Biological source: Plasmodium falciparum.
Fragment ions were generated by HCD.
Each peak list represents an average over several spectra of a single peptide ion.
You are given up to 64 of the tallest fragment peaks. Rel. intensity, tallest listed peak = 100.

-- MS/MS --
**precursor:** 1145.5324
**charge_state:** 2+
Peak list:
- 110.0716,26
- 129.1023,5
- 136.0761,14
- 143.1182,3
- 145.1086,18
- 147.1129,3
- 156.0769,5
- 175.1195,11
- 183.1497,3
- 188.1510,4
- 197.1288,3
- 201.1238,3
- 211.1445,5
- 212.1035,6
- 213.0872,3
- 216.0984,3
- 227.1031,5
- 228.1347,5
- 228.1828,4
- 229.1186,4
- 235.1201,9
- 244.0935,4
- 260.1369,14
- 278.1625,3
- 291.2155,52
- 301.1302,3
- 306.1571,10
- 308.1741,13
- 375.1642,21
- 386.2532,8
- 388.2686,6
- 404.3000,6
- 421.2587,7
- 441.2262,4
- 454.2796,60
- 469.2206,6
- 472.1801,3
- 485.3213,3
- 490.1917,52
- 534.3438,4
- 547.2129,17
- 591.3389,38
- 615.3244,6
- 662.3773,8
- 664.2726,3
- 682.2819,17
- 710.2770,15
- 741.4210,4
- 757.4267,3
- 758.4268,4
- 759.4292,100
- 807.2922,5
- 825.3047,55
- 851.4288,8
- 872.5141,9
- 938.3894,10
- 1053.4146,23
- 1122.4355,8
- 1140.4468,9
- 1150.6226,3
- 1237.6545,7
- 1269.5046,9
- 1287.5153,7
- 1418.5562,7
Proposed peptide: [iTRAQ4plex]-DDDGYDLDSFMIPAHYK[iTRAQ4plex]
Probability correct: 99%
Other contenders: none close
Modified residues: an iTRAQ 4-plex tag on the N-terminus and an iTRAQ 4-plex tag on K17 | Formula: C97[13C]6H148N22[15N]2O33S | Matched intensity: 81% | Order not shown by the fragments: none
Peaks accounted for: immonium H at 110.0716, immonium Y at 136.0761, whole tag at 145.1086, IP-CO internal at 183.1497, DL-CO internal at 201.1238, IP internal at 211.1445, DL internal at 229.1186, b1 at 260.1369, y1 at 291.2155, HY internal at 301.1302, PAH internal at 306.1571, b2 at 375.1642, y2 at 454.2796, PAHY internal at 469.2206, b3-H2O at 472.1801, b3 at 490.1917, b4 at 547.2129, y3 at 591.3389, y4 at 662.3773, a5 at 682.2819, b5 at 710.2770, y5 at 759.4292, b6-H2O at 807.2922, b6 at 825.3047, y6 at 872.5141, b7 at 938.3894, b8 at 1053.4146, b9-H2O at 1122.4355, b9 at 1140.4468, y8 at 1150.6226, y9 at 1237.6545, b10-H2O at 1269.5046, b10 at 1287.5153, b11 at 1418.5562